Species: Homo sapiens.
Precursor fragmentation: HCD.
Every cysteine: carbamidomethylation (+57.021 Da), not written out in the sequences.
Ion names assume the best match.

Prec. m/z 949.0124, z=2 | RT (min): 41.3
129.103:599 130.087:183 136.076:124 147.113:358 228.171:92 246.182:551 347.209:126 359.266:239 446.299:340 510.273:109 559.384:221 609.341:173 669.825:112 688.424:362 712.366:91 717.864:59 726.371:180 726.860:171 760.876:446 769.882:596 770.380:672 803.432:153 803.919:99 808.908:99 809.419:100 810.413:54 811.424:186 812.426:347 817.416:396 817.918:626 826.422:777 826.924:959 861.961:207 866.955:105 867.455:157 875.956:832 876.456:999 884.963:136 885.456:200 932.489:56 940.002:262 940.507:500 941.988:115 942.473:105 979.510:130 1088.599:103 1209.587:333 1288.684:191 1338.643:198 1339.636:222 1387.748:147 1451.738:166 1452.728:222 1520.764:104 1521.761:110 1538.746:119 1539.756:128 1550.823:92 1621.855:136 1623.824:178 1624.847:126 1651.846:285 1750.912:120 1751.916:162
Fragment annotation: 876.456 = y15-NH3++; 826.924 = b14++ isotope; 875.956 = b15++; 826.422 = b14++; 770.380 = b13++ isotope; 817.918 = b14-NH3++; 129.103 = y1-H2O; 769.882 = b13++; 246.182 = y2; 940.507 = prec-NH3++; 760.876 = b13-H2O++; 817.416 = b14-H2O++; 688.424 = y6; 147.113 = y1; 446.299 = y4; 1209.587 = b10; 1651.846 = b14; 940.002 = prec-H2O++; 359.266 = y3; 1339.636 = b11 isotope; 559.384 = y5; 1338.643 = b11; 1288.684 = y11; 811.424 = y14++; 130.087 = y1-NH3; 726.371 = b12++; 609.341 = b5; 1451.738 = b12; 1751.916 = y15-NH3; 867.455 = b15-NH3++; 1387.748 = y12; 884.963 = y15++; 1621.855 = y14; 1539.756 = b13 isotope; 347.209 = b3; 136.076 = imm(Y); 1750.912 = b15; 1538.746 = b13; 669.825 = b11++; 1521.761 = b13-H2O isotope; 510.273 = b4; 866.955 = b15-H2O++; 1520.764 = b13-H2O; 1088.599 = y9; 809.419 = b7; 1550.823 = y13; 228.171 = y2-H2O; 932.489 = y8
Potential peptides:
1) KFAYVAEREDELSLVK [99%]
PTMs: none; Elemental formula: C86H137N21O27; Calculated monoisotopic mass: 1895.9993 Da; Cleavages seen: 13 of 15; Source protein: Cytoplasmic protein NCK2 (NCK2, O43639); Protein's organism: Homo sapiens; Residues the ladder does not order: A6-E7, E9-D10